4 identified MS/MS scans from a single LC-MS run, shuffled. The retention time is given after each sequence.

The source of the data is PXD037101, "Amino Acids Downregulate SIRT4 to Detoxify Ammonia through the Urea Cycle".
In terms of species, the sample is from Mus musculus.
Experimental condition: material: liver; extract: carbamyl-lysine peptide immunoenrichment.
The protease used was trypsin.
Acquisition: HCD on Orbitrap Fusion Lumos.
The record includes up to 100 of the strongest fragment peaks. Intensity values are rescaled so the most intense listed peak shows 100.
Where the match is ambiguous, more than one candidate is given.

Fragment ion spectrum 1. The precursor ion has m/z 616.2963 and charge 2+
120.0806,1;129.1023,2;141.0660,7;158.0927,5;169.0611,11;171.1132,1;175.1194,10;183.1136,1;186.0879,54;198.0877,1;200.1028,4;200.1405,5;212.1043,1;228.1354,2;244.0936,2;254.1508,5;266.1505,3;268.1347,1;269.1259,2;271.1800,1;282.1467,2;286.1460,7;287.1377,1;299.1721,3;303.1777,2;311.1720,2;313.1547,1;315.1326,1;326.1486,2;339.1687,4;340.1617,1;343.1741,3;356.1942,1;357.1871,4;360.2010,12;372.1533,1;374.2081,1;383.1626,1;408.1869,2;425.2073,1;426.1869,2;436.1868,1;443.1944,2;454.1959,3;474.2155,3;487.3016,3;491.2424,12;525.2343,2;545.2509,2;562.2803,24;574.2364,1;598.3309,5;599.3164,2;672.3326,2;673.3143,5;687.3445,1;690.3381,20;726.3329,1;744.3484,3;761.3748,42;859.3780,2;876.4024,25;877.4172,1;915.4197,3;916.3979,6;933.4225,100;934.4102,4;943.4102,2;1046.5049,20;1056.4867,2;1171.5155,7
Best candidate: ANIGDAQAMGQR
Reliability: 0.99
Matched peaks:
m/z 158.0927: a2
m/z 169.0611: b2-17
m/z 171.1132: int IG
m/z 175.1194: y1
m/z 186.0879: b2
m/z 200.1028: int AQ
m/z 200.1405: int NI-28
m/z 228.1354: int NI
m/z 244.0936: int GDA
m/z 271.1800: a3
m/z 282.1467: b3-17
m/z 299.1721: b3
m/z 303.1777: y2
m/z 315.1326: int DAQ
m/z 339.1687: b4-17
m/z 343.1741: y3-17
m/z 356.1942: b4
m/z 360.2010: y3
m/z 372.1533: int GDAQ
m/z 454.1959: b5-17
m/z 474.2155: y4-17
m/z 491.2424: y4
m/z 525.2343: b6-17
m/z 545.2509: y5-17
m/z 562.2803: y5
m/z 673.3143: y6-17
m/z 690.3381: y6
m/z 744.3484: y7-17
m/z 761.3748: y7
m/z 859.3780: y8-17
m/z 876.4024: y8
m/z 915.4197: y9-18
m/z 916.3979: y9-17
m/z 933.4225: y9
m/z 1046.5049: y10
RT (min): 23.5

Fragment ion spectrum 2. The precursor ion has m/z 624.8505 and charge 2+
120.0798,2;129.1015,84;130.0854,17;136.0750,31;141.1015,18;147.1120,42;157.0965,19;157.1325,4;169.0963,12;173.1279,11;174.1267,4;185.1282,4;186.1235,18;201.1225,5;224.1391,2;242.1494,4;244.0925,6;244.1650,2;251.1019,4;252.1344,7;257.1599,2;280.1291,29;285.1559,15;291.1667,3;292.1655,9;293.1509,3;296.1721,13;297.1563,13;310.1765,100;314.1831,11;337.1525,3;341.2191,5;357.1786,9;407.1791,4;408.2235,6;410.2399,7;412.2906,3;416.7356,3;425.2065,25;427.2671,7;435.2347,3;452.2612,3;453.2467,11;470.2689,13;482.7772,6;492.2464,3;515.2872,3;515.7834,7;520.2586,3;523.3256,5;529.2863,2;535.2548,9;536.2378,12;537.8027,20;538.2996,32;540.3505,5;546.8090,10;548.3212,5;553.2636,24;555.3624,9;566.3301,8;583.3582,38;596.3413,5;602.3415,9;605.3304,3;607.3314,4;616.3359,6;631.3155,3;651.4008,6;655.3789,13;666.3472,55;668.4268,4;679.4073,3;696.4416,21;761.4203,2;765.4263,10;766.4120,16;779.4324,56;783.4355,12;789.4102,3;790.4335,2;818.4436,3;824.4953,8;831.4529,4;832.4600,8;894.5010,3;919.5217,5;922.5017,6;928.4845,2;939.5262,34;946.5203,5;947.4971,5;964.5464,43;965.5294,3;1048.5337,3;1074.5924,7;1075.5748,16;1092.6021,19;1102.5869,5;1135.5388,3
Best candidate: GVQK[+57.0215]ILQDYK
Reliability: 0.90
Matched peaks:
m/z 129.1015: a2
m/z 130.0854: y1-17
m/z 136.0750: Imm-Y
m/z 147.1120: y1
m/z 157.0965: b2
m/z 242.1494: int LQ
m/z 244.0925: int QD
m/z 257.1599: a3
m/z 285.1559: b3
m/z 292.1655: y2-18
m/z 293.1509: y2-17
m/z 310.1765: y2
m/z 314.1831: int QK[+57.0215]
m/z 357.1786: int LQD
m/z 412.2906: int K[+57.0215]IL
m/z 425.2065: y3
m/z 427.2671: int QK[+57.0215]I
m/z 452.2612: b4-18
m/z 453.2467: b4-17
m/z 470.2689: b4
m/z 482.7772: y7^2
m/z 535.2548: y4-18
m/z 536.2378: y4-17
m/z 537.8027: y8-18^2
m/z 538.2996: y8-17^2
m/z 540.3505: int QK[+57.0215]IL
m/z 546.8090: y8^2
m/z 553.2636: y4
m/z 555.3624: a5
m/z 566.3301: b5-17
m/z 583.3582: b5
m/z 596.3413: y9^2
m/z 616.3359: prec-17^2
m/z 666.3472: y5
m/z 679.4073: b6-17
m/z 696.4416: b6
m/z 761.4203: y6-18
m/z 779.4324: y6
m/z 824.4953: b7
m/z 922.5017: b8-17
m/z 939.5262: b8
m/z 964.5464: y7
m/z 1074.5924: y8-18
m/z 1075.5748: y8-17
m/z 1092.6021: y8
m/z 1102.5869: b9
RT (min): 28.2

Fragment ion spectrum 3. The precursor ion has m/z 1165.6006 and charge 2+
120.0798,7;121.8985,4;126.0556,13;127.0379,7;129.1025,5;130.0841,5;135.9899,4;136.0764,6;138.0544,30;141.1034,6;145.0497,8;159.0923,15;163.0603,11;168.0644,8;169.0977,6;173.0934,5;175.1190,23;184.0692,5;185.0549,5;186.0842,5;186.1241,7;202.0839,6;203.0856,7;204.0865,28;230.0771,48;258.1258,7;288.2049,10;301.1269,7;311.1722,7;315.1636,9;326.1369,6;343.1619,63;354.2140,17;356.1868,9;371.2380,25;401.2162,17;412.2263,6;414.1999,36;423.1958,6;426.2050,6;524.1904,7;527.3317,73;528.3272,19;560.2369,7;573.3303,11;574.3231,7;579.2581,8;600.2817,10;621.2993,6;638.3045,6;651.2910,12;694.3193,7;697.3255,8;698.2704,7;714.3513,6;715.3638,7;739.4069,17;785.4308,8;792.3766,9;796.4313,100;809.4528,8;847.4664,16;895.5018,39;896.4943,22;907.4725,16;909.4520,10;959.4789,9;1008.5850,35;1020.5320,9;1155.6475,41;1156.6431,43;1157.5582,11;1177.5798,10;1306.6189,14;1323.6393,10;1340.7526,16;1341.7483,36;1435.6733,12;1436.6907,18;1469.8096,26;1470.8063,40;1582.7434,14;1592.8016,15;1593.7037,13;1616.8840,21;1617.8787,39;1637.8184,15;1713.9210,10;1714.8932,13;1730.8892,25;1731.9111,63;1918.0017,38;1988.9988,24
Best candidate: NDIAWNFEK[+57.0215]FLVGPDGVPVR
Reliability: 0.90
Matched peaks:
m/z 120.0798: Imm-F
m/z 159.0923: Imm-W
m/z 175.1190: y1
m/z 202.0839: a2
m/z 230.0771: b2
m/z 258.1258: int AW
m/z 301.1269: int WN
m/z 315.1636: a3
m/z 326.1369: b3-17
m/z 343.1619: b3
m/z 354.2140: y3-17
m/z 371.2380: y3
m/z 414.1999: b4
m/z 527.3317: y5
m/z 600.2817: b5
m/z 739.4069: y7
m/z 796.4313: y8
m/z 895.5018: y9
m/z 1008.5850: y10
m/z 1155.6475: y11
m/z 1156.6431: y11 iso1
m/z 1157.5582: b9-18
m/z 1340.7526: y12
m/z 1435.6733: b11
m/z 1469.8096: y13
m/z 1470.8063: y13 iso1
m/z 1616.8840: y14
m/z 1617.8787: y14 iso1
m/z 1713.9210: y15-17
m/z 1730.8892: y15
RT (min): 54.5

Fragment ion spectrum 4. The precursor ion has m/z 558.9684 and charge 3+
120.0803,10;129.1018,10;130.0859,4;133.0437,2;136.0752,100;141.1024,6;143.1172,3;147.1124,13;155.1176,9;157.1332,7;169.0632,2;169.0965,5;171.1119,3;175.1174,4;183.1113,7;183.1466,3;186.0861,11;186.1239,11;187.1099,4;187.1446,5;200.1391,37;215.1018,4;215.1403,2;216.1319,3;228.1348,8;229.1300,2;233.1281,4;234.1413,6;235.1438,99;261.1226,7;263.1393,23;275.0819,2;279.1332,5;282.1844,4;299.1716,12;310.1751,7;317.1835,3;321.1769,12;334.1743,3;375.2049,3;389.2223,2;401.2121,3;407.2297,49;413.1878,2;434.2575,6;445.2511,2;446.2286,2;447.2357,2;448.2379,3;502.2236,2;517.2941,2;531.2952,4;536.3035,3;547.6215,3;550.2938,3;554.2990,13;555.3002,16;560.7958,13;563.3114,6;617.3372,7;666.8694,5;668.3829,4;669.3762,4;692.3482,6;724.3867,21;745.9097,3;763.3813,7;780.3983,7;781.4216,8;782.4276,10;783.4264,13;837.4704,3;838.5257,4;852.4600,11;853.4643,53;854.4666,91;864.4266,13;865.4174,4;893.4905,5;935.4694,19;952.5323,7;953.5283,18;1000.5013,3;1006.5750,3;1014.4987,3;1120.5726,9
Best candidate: NIDVLK[+57.0215]ATAEEISSK
Reliability: 0.90
Matched peaks:
m/z 129.1018: y1-18
m/z 130.0859: y1-17
m/z 147.1124: y1
m/z 200.1391: a2
m/z 216.1319: y2-18
m/z 228.1348: b2
m/z 234.1413: y2
m/z 321.1769: y3
m/z 434.2575: y4
m/z 560.7958: y10^2
m/z 563.3114: y5
m/z 617.3372: y11^2
m/z 666.8694: y12^2
m/z 692.3482: y6
m/z 724.3867: y13^2
m/z 763.3813: y7
m/z 864.4266: y8
m/z 935.4694: y9
m/z 1120.5726: y10
RT (min): 40.5